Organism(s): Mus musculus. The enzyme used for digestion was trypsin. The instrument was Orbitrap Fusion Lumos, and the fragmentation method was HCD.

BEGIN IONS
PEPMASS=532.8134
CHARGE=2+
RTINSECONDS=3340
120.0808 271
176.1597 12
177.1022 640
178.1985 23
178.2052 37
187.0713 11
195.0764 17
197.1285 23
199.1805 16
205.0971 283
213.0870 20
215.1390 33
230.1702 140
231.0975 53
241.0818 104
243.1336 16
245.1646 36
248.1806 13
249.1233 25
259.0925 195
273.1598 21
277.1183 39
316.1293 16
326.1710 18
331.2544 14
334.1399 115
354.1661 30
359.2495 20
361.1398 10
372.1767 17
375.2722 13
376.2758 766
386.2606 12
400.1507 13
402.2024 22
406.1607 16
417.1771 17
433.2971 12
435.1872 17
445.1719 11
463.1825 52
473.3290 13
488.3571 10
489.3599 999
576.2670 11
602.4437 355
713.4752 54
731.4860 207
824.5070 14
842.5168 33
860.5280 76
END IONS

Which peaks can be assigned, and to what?
120.0808 immonium F, 177.1022 a2, 205.0971 b2, 215.1390 int. EI-CO, 230.1702 whole tag, 231.0975 int. EE-CO, 241.0818 int. EE-H2O, 243.1336 int. EI, 249.1233 int. FE-CO, 259.0925 int. EE, 277.1183 int. FE, 316.1293 b3-H2O, 334.1399 b3, 354.1661 int. EEI-H2O, 359.2495 y1-NH3, 372.1767 int. EEI, 376.2758 y1, 406.1607 int. FEE, 435.1872 a4, 445.1719 b4-H2O, 463.1825 b4, 489.3599 y2, 576.2670 b5, 602.4437 y3, 713.4752 y4-H2O, 731.4860 y4, 842.5168 y5-H2O, 860.5280 y5

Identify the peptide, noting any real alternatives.
1) GFEEIIK(+229.16) 98%

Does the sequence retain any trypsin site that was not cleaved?
Count: 0.

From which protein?
Mitochondrial import receptor subunit TOM70 (Tomm70, Q9CZW5), residues 467 to 473 (not unique: other genes encoding it, 1).

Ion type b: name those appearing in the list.
b2, b3, b4 and b5.